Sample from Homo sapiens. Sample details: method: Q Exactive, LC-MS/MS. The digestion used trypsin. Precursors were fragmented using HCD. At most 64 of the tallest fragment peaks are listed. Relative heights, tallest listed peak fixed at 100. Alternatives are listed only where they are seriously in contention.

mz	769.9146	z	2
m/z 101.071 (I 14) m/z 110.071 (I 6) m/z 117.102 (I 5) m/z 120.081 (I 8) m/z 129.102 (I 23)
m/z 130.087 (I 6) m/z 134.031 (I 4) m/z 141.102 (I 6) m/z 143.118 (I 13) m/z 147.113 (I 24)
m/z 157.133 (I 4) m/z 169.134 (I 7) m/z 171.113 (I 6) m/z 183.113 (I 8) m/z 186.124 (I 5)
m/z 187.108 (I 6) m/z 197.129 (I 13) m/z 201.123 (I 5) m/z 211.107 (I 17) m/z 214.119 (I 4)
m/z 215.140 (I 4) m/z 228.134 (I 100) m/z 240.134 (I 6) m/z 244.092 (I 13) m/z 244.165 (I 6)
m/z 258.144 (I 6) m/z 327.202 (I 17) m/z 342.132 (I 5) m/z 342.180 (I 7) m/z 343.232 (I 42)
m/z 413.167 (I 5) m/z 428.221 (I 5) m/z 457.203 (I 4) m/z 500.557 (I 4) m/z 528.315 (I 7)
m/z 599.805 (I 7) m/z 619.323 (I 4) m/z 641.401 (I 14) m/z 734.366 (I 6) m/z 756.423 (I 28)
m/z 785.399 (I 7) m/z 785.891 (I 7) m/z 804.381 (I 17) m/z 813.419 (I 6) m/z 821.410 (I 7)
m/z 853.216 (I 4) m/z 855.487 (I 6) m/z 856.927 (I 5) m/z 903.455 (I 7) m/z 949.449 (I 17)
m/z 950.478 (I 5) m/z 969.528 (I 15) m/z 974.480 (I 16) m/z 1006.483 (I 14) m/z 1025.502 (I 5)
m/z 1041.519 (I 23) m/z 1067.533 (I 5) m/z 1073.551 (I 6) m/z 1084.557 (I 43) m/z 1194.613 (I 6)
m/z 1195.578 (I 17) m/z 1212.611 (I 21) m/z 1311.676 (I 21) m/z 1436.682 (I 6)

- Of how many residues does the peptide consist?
  14 residues.

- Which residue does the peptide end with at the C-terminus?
  Residue: lysine (K).

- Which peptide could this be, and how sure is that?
  INVQN(deam)NVDLGQPVK (0.95)

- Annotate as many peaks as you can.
  147.113 is y1 | 343.232 is y3 | 528.315 is y5 | 641.401 is y6 | 756.423 is y7 | 855.487 is y8 | 969.528 is y9 | 1084.557 is y10 | 1212.611 is y11 | 1311.676 is y12 | 228.134 is b2 | 327.202 is b3 | 129.102 is y1-18 | 130.087 is y1-17 | 1067.533 is y10-17 | 1194.613 is y11-18 | 1195.578 is y11-17 | 211.107 is b2-17 | 143.118 is internal LG-28 | 169.134 is internal PV-28 | 171.113 is internal LG | 186.124 is internal NV-28 | 197.129 is internal PV | 214.119 is internal NV | 244.092 is internal QN(deam) | 457.203 is internal NVQN(deam) | 101.071 is immonium Q

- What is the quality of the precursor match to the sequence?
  +3.0 ppm, based on a calculated m/z of 769.9123.